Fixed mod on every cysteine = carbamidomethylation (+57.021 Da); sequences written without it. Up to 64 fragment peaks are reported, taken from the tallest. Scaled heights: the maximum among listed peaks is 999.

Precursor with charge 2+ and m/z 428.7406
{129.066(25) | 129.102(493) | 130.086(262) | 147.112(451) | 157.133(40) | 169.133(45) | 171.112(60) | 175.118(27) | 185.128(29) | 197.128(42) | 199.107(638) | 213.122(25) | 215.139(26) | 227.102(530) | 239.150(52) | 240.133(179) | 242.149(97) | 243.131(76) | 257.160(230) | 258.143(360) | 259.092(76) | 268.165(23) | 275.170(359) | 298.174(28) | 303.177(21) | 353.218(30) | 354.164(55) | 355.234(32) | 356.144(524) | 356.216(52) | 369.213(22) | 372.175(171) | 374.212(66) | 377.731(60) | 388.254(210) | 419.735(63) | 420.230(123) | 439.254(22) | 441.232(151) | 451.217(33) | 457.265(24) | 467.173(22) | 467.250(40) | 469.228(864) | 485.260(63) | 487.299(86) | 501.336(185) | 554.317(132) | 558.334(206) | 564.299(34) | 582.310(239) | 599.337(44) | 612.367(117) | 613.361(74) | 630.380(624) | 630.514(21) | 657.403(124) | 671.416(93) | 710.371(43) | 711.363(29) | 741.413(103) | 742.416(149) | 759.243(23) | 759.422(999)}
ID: EEPLLQK
Confidence in the match: favoured, 65%
Alternatives: something unlisted - outside chance, 35%
Observed mass: 855.467 Da
Annotation: 147.112 -> y1; 275.170 -> y2; 388.254 -> y3; 501.336 -> y4; 259.092 -> b2; 356.144 -> b3; 469.228 -> b4; 582.310 -> b5; 710.371 -> b6; 129.102 -> y1-H2O; 130.086 -> y1-NH3; 257.160 -> y2-H2O; 258.143 -> y2-NH3; 451.217 -> b4-H2O; 564.299 -> b5-H2O; 441.232 -> a4; 554.317 -> a5; 419.735 -> p-H2O 2+; 420.230 -> p-NH3 2+; 355.234 -> int. LLQ

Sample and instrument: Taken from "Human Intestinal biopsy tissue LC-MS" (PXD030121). Species sampled: Homo sapiens. Recorded for this sample: material: colon biopsy tissue; clinical group: severe ulcerative colitis; treatment: none (no infliximab history). Enzyme: trypsin. Fragment spectra were generated by HCD and measured on Orbitrap Exploris 480.